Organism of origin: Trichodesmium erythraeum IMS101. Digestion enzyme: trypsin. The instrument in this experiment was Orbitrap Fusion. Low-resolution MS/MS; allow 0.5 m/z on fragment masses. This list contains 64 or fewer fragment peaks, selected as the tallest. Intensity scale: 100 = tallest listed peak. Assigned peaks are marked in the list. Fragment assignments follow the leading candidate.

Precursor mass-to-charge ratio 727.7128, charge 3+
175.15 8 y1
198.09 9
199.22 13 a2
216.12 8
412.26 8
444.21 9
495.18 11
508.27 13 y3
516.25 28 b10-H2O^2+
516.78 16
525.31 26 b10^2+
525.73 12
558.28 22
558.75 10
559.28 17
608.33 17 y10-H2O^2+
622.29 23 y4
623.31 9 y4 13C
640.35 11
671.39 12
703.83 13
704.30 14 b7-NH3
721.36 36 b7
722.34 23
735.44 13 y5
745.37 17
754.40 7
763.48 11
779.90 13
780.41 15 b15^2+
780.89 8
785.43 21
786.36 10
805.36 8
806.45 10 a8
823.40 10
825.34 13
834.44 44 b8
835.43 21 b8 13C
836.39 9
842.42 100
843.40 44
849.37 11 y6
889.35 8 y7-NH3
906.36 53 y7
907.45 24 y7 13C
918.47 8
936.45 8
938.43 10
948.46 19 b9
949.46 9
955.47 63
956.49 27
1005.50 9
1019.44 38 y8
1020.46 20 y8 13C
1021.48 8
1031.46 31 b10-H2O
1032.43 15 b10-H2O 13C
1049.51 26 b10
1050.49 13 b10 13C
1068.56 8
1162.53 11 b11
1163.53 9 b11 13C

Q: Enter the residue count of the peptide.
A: Peptide length = 19 residues.

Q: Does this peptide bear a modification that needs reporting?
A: Yes: oxidation on M18.

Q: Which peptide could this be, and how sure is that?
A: LLGHNGEINTLLGNINWM(+15.99)R (confidence 99%)

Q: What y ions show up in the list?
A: y1, y3, y4, y5, y6, y7 and y8.

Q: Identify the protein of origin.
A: glutamate synthase (ferredoxin) (Tery_0466, Q119A1), residues 250 to 268.

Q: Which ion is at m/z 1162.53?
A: mz=1162.53; ion=b11; description=the first 11 residues (LLGHNGEINTL), charge 1+

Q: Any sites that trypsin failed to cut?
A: It has none.